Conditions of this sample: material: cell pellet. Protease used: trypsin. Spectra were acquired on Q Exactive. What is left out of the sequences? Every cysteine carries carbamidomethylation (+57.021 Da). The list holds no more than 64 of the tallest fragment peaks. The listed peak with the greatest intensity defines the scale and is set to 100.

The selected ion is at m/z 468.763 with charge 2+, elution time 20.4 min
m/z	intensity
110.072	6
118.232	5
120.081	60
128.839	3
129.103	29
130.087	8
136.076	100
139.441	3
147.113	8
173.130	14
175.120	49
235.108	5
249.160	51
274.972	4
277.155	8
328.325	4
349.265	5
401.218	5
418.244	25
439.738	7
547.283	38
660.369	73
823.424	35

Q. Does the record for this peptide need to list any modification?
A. No modifications to list.

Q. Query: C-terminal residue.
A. R, that is, arginine.

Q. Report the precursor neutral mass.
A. 935.511 Da. Working: subtract the proton mass 1.00728 from the m/z, then multiply by 2.

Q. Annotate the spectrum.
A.
Imm-Y 136.076
y1 175.120
a2 249.160
b2 277.155
y3-NH3 401.218
y3 418.244
y4 547.283
y5 660.369
y6 823.424

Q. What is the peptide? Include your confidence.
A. IYIEKDR - 99%

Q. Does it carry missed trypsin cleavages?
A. The sequence shows 1: after K5.